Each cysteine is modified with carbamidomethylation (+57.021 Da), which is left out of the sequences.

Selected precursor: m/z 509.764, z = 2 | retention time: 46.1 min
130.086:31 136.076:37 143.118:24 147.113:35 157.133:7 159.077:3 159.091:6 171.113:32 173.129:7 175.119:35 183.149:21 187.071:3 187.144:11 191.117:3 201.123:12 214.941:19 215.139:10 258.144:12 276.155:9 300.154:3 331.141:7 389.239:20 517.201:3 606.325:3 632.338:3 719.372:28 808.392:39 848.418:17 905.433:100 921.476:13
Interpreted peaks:
ion	m/z
y1	147.113
y2	276.155
y3	389.239
y5	632.338
y6	719.372
y7	848.418
y8	905.433
b2	171.113
b3	300.154
y1-NH3	130.086
y2-H2O	258.144
a2	143.118
internal GE-CO	159.077
internal GE	187.071
internal SGW	331.141
immonium W	159.091
Top hit: IGESGWIEK
Confidence: near certain
Alternative assignments: -
Modified residues: none; Molecular formula: C46H71N11O15; Theoretical neutral mass: 1017.5131 Da; Matched intensity: 60%; Bonds covered: 7 of 8; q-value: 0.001; Precursor neutral mass: 1017.513 Da

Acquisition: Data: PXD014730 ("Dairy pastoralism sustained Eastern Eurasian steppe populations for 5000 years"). Ancient dental calculus from individuals at archaeological sites in the Eastern Eurasian steppe was analysed by shotgun proteomics to detect dietary milk proteins. The aim was to date the onset of ruminant and horse dairying across about 5000 years. Conditions of this sample: organism: Homo sapiens (ancient); material: dental calculus; extract: demineralized, SP3 protein extraction. The peptides come from proteins digested with trypsin. The instrument was Q Exactive.